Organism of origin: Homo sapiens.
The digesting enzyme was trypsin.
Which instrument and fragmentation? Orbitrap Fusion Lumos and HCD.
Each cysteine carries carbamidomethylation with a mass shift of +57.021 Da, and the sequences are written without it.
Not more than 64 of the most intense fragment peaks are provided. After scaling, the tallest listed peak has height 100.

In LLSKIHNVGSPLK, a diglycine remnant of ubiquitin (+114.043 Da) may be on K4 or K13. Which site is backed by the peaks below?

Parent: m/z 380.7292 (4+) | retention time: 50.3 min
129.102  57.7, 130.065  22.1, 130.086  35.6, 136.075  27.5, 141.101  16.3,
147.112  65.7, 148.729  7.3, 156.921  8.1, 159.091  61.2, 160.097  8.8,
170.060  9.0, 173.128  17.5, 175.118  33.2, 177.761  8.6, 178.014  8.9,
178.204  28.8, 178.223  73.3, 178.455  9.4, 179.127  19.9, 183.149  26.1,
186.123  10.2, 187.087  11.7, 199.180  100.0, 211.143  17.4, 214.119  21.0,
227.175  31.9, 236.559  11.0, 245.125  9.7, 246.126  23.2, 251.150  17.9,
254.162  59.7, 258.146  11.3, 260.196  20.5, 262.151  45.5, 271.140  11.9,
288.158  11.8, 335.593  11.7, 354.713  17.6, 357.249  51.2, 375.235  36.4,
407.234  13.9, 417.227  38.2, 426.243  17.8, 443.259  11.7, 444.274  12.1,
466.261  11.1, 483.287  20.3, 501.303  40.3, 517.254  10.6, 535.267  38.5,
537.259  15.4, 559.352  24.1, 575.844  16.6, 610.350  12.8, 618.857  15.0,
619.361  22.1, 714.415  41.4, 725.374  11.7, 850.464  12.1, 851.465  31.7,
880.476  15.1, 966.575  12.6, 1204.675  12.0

Compatible with y1 at 147.112, y3 at 357.249 and y5 at 501.303: K4. Not compatible: K13. The location is K4: LLSK(gg)IHNVGSPLK.

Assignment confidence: 99%
Peak annotations:
| m/z | ion |
|---|---|
| 129.102 | y1-H2O |
| 130.086 | y1-NH3 |
| 147.112 | y1 |
| 179.127 | y3++ |
| 199.180 | a2 |
| 227.175 | b2 |
| 251.150 | y5++ |
| 260.196 | y2 |
| 271.140 | NVG internal |
| 357.249 | y3 |
| 417.227 | y8-H2O++ |
| 426.243 | y8++ |
| 443.259 | LSK(gg) internal |
| 444.274 | y4 |
| 483.287 | y5-H2O |
| 501.303 | y5 |
| 714.415 | y7 |
| 851.465 | y8 |